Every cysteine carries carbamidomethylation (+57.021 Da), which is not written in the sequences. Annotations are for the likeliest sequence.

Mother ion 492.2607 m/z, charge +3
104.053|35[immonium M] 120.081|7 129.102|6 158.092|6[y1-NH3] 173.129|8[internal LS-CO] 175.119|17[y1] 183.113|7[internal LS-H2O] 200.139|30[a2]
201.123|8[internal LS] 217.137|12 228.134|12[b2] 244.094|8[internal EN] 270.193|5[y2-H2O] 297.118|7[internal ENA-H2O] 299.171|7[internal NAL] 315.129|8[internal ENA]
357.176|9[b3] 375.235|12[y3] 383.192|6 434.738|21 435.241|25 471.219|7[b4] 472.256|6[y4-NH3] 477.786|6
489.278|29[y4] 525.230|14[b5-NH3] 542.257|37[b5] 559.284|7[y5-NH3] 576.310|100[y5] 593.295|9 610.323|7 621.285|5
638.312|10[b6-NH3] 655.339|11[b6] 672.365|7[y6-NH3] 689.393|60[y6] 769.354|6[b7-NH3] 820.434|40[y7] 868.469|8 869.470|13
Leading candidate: NLENALMLSNSLR
Estimated confidence: secure, 99%
Chemical formula: C61H107N19O21S
Calculated monoisotopic mass: 1473.7610 Da
Precursor mass error: -0.5 ppm
Protein match: Aldehyde dehydrogenase domain-containing protein (NEMVEDRAFT_v1g179476, A7RLS5)
Taxon: Nematostella vectensis
Observed mass: 1473.760 Da

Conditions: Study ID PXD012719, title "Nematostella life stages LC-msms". Organism(s): Nematostella vectensis. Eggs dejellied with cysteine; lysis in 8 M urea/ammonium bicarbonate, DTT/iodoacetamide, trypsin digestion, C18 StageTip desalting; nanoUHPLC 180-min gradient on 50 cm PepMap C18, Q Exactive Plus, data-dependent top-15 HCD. The digestion used trypsin. Ion dissociation was performed by HCD.